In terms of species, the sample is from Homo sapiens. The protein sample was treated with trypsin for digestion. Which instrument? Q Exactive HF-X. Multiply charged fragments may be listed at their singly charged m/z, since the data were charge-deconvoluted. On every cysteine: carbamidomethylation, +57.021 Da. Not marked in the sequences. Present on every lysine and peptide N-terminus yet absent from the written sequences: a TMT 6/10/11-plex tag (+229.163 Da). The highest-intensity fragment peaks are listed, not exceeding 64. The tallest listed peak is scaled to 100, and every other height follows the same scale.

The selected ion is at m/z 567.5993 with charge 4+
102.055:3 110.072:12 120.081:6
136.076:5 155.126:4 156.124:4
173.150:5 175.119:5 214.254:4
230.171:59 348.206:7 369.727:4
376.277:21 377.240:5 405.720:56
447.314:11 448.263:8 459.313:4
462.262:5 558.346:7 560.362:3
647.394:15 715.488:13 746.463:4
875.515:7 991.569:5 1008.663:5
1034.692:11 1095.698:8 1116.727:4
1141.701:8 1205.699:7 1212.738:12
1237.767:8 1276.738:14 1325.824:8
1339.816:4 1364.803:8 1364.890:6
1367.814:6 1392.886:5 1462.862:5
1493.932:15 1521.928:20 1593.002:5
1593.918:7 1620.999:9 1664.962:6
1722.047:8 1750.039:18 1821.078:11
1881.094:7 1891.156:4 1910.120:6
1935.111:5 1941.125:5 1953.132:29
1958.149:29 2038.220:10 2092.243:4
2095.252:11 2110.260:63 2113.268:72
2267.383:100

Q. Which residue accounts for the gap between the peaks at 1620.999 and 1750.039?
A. The interval measures 129.040 and matches glutamate (E), residue mass 129.043.

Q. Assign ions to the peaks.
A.
m/z 102.055: immonium E
m/z 120.081: immonium F
m/z 230.171: intact tag
m/z 376.277: y1
m/z 377.240: b1
m/z 447.314: y2
m/z 647.394: y4
m/z 746.463: y5
m/z 1364.890: a6
m/z 1392.886: b6
m/z 1462.862: y9
m/z 1493.932: a7
m/z 1521.928: b7
m/z 1593.002: a8
m/z 1620.999: b8
m/z 1722.047: a9
m/z 1750.039: b9
m/z 1821.078: b10
m/z 1891.156: y11
m/z 2267.383: parent

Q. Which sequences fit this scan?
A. FAKTKEEVEAAK, probability 99%

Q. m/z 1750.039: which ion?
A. The identity of the m/z 1750.039 peak is b9: the first 9 residues (FAKTKEEVE), charge 1+.

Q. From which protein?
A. UBX domain-containing protein 4 (UBXN4, Q92575), residues 283 to 294.

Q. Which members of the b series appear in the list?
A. b1, b6, b7, b8, b9 and b10.

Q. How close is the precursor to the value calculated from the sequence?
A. Using the theoretical m/z of 567.6000, one obtains an error of -1.2 ppm.